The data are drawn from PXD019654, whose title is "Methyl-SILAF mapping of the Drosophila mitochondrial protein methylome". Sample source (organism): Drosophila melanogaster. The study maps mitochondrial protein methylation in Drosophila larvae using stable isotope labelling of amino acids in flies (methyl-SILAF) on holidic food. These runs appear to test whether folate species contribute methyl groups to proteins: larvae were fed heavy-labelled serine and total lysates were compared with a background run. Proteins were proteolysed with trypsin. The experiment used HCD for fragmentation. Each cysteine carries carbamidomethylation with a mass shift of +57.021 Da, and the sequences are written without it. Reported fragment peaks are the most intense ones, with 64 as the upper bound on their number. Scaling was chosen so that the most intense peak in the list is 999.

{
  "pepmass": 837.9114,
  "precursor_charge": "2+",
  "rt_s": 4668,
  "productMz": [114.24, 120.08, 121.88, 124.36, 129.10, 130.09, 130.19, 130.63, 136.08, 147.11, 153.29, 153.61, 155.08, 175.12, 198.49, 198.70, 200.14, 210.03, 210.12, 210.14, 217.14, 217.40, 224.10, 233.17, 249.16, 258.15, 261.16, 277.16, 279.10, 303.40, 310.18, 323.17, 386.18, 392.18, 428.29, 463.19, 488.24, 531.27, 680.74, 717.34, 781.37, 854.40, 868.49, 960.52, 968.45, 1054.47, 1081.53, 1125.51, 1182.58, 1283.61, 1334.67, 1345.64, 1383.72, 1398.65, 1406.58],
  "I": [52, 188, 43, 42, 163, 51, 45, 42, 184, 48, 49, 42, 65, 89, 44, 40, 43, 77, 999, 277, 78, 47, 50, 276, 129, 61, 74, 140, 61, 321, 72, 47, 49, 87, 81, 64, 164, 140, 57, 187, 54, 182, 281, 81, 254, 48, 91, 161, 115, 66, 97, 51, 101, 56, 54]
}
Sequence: IYDTTINHWQNNR
Chance of being right: 0.90
Not ruled out: nothing close
Theoretical neutral mass: 1673.7910 Da
Precursor error: +10.3 ppm
Intensity explained: 28%
Backbone bonds with an ion: 10 of 12
Source protein: Mitochondrial ribonuclease P protein 1 homolog (rswl, Q7JUX9)
Protein positions: 170-182
Protein's organism: Drosophila melanogaster
Measured neutral mass: 1673.808 Da
Order taken from the database: Q10-N12
Peaks accounted for: y1 +R at 175.12; y4 +QNN at 531.27; y5 +W at 717.34; y6 +H at 854.40; y7 +N at 968.45; y8 +I at 1081.53; y9 +T at 1182.58; y10 +T at 1283.61; y11 +D at 1398.65; y12²⁺ +Y at 781.37; b2 +IY at 277.16; b3 +D at 392.18; y3-NH3 at 386.18; a2 at 249.16; Y immonium at 136.08